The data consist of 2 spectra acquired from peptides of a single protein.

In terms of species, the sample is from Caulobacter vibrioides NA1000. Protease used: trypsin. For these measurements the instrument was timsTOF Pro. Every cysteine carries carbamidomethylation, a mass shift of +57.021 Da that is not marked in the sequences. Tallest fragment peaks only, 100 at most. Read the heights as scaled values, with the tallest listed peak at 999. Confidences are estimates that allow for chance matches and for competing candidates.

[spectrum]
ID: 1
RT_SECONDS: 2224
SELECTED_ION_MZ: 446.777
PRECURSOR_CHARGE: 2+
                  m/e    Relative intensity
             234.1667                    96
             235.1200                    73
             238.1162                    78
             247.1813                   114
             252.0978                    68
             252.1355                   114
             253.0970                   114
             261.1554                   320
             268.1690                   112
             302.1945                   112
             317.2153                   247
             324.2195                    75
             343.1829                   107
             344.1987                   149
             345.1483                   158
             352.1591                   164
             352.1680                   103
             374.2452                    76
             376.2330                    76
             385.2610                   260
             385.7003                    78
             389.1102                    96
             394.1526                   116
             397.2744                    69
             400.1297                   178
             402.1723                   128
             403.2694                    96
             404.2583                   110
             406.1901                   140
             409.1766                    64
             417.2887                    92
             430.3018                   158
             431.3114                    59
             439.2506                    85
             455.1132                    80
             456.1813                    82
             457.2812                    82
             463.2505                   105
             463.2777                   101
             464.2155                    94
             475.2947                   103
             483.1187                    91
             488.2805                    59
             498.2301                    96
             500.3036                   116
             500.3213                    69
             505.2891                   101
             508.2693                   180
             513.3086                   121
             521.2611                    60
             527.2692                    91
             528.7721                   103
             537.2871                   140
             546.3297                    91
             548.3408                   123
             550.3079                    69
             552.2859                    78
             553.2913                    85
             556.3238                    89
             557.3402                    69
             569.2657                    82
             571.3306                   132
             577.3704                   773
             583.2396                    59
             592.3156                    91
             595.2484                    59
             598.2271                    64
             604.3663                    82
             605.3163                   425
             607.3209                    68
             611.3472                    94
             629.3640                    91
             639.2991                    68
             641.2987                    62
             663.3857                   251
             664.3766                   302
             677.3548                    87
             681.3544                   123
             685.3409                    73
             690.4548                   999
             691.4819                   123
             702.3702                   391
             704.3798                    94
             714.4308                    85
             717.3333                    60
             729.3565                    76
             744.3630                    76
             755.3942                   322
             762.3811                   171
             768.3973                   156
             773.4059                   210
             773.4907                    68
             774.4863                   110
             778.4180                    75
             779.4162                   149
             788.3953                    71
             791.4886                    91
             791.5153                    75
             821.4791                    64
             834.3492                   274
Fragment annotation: 317.2153 (y3) | 430.3018 (y4) | 463.2505 (b4) | 577.3704 (y5) | 629.3640 (b6-H2O) | 690.4548 (y6) | 773.4907 (y7-H2O) | 774.4863 (y7-NH3) | 791.5153 (y7)
Suggested sequence: TTLFLAVK (0.99)

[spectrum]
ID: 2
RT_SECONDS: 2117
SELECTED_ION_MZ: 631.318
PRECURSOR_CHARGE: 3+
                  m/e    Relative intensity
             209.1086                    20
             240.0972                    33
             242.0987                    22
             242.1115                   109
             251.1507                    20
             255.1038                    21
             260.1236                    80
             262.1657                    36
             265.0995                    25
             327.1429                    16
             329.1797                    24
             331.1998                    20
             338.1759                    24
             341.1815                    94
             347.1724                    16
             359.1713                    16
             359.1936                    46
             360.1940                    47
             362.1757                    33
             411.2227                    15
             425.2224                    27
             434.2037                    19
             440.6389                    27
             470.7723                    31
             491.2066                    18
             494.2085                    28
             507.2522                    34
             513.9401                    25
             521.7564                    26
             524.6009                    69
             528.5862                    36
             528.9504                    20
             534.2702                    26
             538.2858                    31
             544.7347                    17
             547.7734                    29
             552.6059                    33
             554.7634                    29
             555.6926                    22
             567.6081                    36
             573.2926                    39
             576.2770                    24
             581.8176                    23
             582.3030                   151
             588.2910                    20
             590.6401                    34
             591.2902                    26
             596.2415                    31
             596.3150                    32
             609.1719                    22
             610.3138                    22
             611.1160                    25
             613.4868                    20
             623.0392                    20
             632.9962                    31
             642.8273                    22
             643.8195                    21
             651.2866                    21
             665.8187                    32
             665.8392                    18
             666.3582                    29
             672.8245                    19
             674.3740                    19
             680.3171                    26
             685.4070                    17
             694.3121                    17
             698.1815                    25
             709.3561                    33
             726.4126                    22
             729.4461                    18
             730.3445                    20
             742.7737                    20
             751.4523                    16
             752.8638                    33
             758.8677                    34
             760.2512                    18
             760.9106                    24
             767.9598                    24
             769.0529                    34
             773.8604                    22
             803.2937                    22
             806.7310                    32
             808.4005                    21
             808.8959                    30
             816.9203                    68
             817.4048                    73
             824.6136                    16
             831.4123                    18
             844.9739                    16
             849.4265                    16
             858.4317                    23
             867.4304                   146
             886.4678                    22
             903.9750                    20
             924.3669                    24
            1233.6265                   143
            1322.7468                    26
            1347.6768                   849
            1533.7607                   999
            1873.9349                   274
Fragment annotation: 242.1115 (b3-H2O) | 260.1236 (b3) | 329.1797 (int. LNT) | 331.1998 (a4) | 341.1815 (b4-H2O) | 347.1724 (y3) | 359.1936 (b4) | 538.2858 (y9^2) | 573.2926 (y10-NH3^2) | 591.2902 (y5) | 642.8273 (b12-NH3^2) | 665.8187 (y12-NH3^2) | 730.3445 (b7) | 758.8677 (y13-NH3^2) | 808.4005 (y14-NH3^2) | 808.8959 (y14-NH3^2 isotope) | 816.9203 (y14^2) | 831.4123 (y7-NH3) | 858.4317 (y15-H2O^2) | 867.4304 (y15^2) | 1233.6265 (y11) | 1347.6768 (y12) | 1533.7607 (y13)
Suggested sequence: SATVWNASLNTRPFGDR (0.99)

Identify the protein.
TonB-dependent receptor (CCNA_00138, A0A0H3C625).

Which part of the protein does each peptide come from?
SATVWNASLNTRPFGDR (675-691), TTLFLAVK (692-699).

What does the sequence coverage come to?
The protein has 730 residues and they cover 25 of them (3%).